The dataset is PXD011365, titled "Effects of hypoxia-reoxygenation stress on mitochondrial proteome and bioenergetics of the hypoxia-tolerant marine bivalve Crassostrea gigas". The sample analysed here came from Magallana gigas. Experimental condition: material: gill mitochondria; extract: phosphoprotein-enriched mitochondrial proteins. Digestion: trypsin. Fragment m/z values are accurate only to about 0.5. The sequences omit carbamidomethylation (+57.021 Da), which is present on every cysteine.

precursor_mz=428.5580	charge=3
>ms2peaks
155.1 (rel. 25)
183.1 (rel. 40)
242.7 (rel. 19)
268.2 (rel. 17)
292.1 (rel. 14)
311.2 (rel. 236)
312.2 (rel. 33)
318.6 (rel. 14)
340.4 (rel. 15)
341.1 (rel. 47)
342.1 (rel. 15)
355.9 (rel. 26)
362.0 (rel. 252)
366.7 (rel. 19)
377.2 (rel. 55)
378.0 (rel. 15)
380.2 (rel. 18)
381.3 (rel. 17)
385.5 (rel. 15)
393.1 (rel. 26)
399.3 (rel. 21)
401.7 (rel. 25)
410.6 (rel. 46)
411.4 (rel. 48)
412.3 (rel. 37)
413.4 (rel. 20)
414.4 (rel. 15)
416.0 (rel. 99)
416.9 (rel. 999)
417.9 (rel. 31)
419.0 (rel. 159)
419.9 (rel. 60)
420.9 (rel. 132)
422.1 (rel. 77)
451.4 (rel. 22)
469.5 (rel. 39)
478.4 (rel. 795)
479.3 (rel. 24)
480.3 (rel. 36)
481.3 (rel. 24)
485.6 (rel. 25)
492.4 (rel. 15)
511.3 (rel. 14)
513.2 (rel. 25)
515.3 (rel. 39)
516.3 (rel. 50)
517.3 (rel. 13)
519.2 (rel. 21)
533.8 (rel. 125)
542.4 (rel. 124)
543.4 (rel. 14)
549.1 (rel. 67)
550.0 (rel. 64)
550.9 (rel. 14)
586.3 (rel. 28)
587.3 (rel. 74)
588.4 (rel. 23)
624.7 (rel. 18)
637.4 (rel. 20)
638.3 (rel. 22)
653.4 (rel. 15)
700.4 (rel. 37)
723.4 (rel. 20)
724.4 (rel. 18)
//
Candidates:
#1 EAQDSGLVSLHK (very high, 99%)
Elemental formula: C54H90N16O20
Calculated monoisotopic mass: 1282.6517 Da
Intensity explained: 40%
Cleavages seen: 4 of 11
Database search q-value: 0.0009
Protein: MAGUK p55 subfamily member 6 (A0A8W8KU66)
Taxon: Magallana gigas
Precursor neutral mass: 1282.652 Da
Stretches of unproven order: E1-A2, G6-K12
Marked peaks: 183.1 b2-H2O, 311.2 b3-H2O, 362.0 y10+++, 377.2 y7++, 420.9 y8++, 478.4 y9++, 513.2 b5-H2O, 533.8 y10-NH3++ or y10-H2O++, 542.4 y10++